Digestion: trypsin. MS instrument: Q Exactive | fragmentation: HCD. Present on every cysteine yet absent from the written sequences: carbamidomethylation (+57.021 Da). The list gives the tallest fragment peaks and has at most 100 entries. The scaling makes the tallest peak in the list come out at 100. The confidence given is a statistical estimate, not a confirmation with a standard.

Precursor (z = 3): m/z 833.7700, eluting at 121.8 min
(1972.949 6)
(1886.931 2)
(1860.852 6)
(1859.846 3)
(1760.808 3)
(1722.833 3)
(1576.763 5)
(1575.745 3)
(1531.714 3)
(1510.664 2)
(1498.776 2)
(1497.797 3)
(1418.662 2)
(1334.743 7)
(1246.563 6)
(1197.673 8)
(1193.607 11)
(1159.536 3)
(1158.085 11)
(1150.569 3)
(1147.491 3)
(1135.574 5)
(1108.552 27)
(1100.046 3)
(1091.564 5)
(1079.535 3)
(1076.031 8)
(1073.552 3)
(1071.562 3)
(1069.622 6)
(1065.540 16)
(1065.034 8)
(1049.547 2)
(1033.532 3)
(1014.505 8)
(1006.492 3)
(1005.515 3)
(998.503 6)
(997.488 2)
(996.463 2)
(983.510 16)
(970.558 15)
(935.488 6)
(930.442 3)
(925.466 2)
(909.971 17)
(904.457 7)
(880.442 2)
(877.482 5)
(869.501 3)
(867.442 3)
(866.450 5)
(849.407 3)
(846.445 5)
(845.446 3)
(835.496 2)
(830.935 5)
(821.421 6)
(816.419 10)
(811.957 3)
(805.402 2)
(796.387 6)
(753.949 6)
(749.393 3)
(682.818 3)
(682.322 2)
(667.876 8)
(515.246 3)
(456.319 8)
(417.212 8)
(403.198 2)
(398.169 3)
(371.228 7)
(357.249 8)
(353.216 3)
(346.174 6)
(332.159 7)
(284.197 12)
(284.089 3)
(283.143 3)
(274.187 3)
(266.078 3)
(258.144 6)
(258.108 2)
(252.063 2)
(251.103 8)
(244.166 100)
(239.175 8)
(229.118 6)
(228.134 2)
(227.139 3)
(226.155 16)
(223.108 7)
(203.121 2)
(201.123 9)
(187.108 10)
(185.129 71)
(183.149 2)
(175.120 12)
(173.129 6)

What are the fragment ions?
y_2 +PK 244.166 | y_3 +I 357.249 | y_4 +V 456.319 | y_8 869.501 | y_9 +T 970.558 | y_10 +V 1069.622 | y_11 +Q 1197.673 | y_12 +H 1334.743 | y_12²⁺ 667.876 | y_13 +Y 1497.797 | y_14²⁺ +Y 830.935 | y_15²⁺ +A 866.450 | y_16²⁺ +S 909.971 | y_17²⁺ +F 983.510 | y_18²⁺ +Y 1065.034 | y_19²⁺ +S 1108.552 | y_20²⁺ +V 1158.085 | y_21²⁺ +A 1193.607 | b_2 +IA 185.129 | b_3 +V 284.197 | b_4 +S 371.228 | y_2-H2O 226.155 | y_2-NH3 227.139 | y_19-NH3²⁺ 1100.046 | b_4-H2O 353.216 | b_8-H2O 821.421 | int VT-CO 173.129 | int VS 187.108 | int VT 201.123 | int SY-CO 223.108 | int QV 228.134 | int SY 251.103 | int AVS 258.144 | int SYF 398.169 | y_18²⁺ M+1 1065.540

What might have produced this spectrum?
IAVSYFSAYYHQVTALNDVIPK
Certainty: 0.99

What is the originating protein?
VWFA domain-containing protein (NEMVEDRAFT_v1g198216, A7RJX9), residues 71 to 92.